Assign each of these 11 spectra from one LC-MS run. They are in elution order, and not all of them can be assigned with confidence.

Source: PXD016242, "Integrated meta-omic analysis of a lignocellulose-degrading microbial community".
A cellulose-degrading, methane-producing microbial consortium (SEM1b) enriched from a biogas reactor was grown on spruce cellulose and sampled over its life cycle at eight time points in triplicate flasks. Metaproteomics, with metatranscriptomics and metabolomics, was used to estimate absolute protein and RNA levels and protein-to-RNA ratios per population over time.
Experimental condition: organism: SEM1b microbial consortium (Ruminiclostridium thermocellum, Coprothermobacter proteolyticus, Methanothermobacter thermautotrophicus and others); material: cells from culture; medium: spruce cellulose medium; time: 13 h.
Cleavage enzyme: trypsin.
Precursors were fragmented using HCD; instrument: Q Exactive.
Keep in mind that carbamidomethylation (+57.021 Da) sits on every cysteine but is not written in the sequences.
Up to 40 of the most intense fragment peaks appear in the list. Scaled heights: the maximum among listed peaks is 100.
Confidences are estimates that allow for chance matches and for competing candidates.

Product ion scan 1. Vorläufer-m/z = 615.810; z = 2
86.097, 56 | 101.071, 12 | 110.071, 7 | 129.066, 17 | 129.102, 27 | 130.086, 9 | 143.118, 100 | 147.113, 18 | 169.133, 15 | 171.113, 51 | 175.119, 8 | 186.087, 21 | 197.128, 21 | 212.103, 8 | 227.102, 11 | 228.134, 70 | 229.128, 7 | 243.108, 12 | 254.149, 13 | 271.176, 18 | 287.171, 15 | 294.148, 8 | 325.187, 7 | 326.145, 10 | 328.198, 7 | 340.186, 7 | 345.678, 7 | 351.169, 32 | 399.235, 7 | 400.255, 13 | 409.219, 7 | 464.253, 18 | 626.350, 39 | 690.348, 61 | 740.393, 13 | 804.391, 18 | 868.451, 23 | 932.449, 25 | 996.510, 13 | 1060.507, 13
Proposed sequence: GLGAGSNPEIGMK
Probability: 60%
Competing matches: none close
Assignments: 86.097 = Imm-L/I, 101.071 = int. GA-CO, 129.066 = int. GA, 129.102 = y1-H2O+, 130.086 = y1-NH3+, 143.118 = a2+, 147.113 = y1+, 171.113 = b2+, 186.087 = int. GAG, 212.103 = int. NP, 227.102 = int. PE, 228.134 = b3+, 340.186 = int. PEI, 932.449 = y9+, 1060.507 = y11+

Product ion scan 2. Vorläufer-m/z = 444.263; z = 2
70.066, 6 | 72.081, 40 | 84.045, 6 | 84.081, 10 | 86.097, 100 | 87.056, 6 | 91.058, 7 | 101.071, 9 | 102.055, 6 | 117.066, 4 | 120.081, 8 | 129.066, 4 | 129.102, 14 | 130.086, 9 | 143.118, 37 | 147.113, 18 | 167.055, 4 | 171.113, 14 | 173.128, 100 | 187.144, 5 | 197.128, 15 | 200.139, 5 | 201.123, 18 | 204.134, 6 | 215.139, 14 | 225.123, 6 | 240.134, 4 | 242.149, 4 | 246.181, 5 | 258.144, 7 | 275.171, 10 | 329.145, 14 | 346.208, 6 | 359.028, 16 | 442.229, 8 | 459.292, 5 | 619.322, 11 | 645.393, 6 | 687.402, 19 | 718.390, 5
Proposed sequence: ELGSLIQK
Probability: 75%
Competing matches: none close
Assignments: 84.045 = Imm-E-H2O, 84.081 = Imm-K-NH3, 86.097 = Imm-L/I, 101.071 = Imm-Q, 102.055 = a1+, 129.102 = y1-H2O+, 130.086 = y1-NH3+, 147.113 = y1+, 215.139 = a2+, 225.123 = b2-H2O+, 258.144 = y2-NH3+, 275.171 = y2+, 645.393 = y6+

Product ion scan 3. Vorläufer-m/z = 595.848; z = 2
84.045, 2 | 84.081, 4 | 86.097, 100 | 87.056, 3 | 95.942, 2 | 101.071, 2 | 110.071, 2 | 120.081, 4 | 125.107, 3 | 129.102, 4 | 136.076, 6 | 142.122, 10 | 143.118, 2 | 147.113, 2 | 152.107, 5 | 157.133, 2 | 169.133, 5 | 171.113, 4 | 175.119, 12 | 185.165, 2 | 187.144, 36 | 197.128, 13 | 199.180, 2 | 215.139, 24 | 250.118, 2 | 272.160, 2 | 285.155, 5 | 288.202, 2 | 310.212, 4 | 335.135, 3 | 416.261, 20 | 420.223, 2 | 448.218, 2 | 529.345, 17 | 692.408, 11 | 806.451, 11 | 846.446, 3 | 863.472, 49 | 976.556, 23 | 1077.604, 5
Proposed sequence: unassigned

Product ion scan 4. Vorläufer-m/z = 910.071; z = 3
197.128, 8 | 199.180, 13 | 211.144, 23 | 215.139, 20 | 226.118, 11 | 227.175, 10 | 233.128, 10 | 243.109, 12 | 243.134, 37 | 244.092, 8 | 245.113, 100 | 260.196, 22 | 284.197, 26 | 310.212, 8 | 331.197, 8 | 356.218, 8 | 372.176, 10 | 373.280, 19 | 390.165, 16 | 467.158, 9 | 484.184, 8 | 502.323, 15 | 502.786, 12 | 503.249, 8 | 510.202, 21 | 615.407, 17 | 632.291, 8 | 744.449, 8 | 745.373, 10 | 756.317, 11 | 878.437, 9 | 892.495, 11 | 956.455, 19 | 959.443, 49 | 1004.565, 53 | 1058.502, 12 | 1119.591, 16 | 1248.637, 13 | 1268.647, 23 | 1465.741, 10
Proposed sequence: unassigned

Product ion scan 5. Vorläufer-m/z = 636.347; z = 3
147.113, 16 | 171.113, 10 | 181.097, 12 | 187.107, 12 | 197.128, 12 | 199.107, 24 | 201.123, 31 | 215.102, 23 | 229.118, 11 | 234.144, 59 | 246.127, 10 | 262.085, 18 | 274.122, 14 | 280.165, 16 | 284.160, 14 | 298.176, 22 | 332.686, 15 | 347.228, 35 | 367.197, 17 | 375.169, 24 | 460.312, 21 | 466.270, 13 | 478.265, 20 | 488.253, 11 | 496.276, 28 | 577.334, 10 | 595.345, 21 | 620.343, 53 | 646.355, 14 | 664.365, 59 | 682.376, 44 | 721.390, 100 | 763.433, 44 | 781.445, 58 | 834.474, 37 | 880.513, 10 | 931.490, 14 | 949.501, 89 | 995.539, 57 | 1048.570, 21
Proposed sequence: no reliable match

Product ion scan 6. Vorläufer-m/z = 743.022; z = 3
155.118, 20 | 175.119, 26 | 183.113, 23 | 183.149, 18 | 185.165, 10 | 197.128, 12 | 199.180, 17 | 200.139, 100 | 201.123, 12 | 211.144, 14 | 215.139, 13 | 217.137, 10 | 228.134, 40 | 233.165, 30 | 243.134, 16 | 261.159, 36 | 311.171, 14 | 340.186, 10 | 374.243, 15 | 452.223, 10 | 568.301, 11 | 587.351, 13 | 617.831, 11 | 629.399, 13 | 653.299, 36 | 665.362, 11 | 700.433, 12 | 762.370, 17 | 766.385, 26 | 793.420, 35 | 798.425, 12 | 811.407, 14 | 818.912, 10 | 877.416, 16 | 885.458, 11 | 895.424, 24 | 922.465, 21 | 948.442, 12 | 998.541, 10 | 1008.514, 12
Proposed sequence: no confident match

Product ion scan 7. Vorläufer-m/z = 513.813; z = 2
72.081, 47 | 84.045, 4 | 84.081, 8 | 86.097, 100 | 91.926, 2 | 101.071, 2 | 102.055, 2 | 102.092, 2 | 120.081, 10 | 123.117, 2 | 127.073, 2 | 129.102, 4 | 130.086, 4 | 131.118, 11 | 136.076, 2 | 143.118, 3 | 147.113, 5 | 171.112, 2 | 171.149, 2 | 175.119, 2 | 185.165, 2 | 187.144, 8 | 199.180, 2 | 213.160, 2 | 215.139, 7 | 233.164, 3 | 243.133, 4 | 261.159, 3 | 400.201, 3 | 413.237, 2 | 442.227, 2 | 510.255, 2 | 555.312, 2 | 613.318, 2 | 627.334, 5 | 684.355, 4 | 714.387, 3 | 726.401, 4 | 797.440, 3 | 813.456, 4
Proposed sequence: not identified

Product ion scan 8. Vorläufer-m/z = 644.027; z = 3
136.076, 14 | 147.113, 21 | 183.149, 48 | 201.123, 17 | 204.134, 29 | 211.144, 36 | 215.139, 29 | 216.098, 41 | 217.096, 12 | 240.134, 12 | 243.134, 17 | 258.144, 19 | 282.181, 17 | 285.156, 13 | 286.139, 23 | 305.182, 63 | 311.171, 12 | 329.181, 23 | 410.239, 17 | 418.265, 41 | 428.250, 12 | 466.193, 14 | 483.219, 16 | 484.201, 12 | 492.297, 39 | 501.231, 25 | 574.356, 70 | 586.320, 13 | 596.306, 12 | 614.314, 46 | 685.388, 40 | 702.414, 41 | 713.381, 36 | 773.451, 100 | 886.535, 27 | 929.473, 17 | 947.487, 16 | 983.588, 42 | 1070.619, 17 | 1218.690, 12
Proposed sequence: no confident match

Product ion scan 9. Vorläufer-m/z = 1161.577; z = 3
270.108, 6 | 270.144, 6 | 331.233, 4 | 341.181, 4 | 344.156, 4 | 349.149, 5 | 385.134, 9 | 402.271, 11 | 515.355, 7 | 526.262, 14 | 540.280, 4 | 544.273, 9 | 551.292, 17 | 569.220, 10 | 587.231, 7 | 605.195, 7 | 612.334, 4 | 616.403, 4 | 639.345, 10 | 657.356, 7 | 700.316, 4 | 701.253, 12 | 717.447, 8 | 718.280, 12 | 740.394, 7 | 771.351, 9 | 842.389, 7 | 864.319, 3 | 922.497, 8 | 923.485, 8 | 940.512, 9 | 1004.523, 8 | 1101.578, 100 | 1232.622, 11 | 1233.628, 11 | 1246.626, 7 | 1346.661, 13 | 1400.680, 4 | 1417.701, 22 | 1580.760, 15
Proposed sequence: none found

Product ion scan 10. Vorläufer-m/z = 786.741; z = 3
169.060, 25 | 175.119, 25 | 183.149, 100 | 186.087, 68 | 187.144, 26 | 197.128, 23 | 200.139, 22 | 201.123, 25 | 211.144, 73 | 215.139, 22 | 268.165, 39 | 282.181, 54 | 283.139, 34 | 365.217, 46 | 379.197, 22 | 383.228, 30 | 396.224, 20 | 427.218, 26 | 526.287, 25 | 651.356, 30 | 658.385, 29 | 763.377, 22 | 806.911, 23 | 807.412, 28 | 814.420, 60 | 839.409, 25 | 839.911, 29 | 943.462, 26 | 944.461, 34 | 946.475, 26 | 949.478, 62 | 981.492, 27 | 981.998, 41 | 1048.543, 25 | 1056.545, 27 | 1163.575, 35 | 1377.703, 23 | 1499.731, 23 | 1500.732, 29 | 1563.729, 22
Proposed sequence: no reliable match

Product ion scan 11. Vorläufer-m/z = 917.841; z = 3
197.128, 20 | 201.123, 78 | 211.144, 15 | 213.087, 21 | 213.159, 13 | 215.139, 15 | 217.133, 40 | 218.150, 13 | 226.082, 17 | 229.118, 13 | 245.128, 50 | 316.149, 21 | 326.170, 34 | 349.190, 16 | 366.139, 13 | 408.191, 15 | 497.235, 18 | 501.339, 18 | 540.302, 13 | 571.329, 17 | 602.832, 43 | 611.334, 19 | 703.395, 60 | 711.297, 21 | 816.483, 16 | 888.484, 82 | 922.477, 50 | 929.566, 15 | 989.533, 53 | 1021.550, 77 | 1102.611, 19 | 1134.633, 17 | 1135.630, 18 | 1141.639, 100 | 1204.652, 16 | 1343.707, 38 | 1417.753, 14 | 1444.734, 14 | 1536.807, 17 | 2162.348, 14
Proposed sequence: LGAPLHDFAVISLSDILTPLSEIMAK
Probability: 90%
Competing matches: none close
Bonds covered: 11 of 25 | From protein: Probable cobalt-factor III C(17)-methyltransferase (cbiH, O27454)
Assignments: 197.128 = int. LT-H2O, 201.123 = y2-NH3+, 211.144 = int. PL, 213.159 = int. VI, 215.139 = int. LT, 218.150 = y2+, 229.118 = int. DI, 316.149 = int. LSD, 349.190 = y3+, 540.302 = int. PLSEI, 571.329 = b6-H2O+, 611.334 = b12++, 888.484 = y8+, 922.477 = b9+, 989.533 = y9+, 1021.550 = b10+, 1102.611 = y10+, 1134.633 = b11+, 1135.630 = b11+ isotope, 1417.753 = y13+, 1536.807 = b15+